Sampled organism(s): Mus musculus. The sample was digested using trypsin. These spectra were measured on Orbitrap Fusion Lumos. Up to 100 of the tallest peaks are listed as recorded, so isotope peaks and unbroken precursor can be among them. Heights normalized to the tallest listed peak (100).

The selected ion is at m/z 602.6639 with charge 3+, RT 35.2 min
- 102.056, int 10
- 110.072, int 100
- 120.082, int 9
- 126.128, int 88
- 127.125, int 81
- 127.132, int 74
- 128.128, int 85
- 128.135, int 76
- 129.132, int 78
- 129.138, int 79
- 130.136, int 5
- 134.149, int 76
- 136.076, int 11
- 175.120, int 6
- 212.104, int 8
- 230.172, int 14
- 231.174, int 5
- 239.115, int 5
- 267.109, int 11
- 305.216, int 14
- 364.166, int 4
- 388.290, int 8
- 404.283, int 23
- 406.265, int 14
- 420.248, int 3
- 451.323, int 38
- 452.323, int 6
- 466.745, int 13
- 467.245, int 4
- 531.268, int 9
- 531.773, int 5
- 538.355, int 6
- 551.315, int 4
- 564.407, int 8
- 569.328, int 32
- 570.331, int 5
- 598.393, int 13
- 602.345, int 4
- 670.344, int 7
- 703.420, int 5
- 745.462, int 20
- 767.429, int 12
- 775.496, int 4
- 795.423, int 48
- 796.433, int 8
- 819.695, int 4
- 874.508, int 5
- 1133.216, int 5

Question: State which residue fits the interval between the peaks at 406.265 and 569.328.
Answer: That is a gap of 163.063, so it matches tyrosine (Y) (residue mass 163.063).

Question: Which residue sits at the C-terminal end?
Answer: That is lysine (K).

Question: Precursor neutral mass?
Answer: 1804.970 Da. Working: subtract the proton mass 1.00728 from the m/z, then multiply by 3.

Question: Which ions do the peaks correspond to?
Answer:
110.072 immonium H
126.128 tag reporter
128.128 tag reporter
127.125 tag reporter
129.138 tag reporter
129.132 tag reporter
134.149 tag reporter
128.135 tag reporter
127.132 tag reporter
795.423 b4
451.323 y1
569.328 b2
745.462 y3
305.216 whole tag
406.265 b1
466.745 b5(2+)
598.393 y2
767.429 a4
136.076 immonium Y
267.109 int. EH
102.056 immonium E
120.082 immonium F
531.268 b6(2+)
796.433 b4 M+1
452.323 y1 M+1
874.508 y4
531.773 b6(2+) M+1
570.331 b2 M+1
130.136 tag reporter
239.115 int. EH-CO
551.315 b2-H2O
467.245 b5(2+) M+1
364.166 int. PEH

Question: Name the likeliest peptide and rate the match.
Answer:
* (+304.21)-TYPEHEFFK(+304.21) | very strong, 99%